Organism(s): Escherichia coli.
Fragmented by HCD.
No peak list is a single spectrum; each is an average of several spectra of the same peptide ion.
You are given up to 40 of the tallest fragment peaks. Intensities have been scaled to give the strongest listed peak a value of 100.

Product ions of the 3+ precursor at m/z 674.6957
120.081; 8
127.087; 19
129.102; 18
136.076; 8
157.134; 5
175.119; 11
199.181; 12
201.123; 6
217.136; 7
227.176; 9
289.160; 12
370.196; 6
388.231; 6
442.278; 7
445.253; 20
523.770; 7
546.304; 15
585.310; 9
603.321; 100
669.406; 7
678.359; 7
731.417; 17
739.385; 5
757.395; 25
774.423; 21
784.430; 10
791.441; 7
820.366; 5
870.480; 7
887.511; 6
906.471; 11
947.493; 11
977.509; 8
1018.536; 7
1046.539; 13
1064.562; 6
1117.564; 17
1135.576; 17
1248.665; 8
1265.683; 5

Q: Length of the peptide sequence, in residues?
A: Number of residues: 20.

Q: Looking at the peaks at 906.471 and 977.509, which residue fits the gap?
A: The spacing comes out at 71.038. That corresponds to alanine (A), residue mass 71.037.

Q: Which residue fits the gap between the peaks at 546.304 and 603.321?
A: The difference is 57.017, which corresponds to glycine (G), residue mass 57.021.

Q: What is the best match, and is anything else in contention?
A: LLAEHNLDASAIK[Carbamyl]GTGVGGR
Conf.: secure, 99%

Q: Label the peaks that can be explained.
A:
603.321  y7
757.395  y8-NH3
774.423  y8
445.253  y5
1135.576  b11
1117.564  b11-H2O
546.304  y6
1046.539  b10-H2O
199.181  a2
289.160  y3
906.471  b8
175.119  y1
585.310  y7-H2O
227.176  b2
977.509  b9
1248.665  b12
678.359  b6
523.770  b10-H2O++
870.480  y9-NH3
791.441  b7
887.511  y9
388.231  y4

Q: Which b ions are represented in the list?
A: b2, b6, b7, b8, b9, b11 and b12.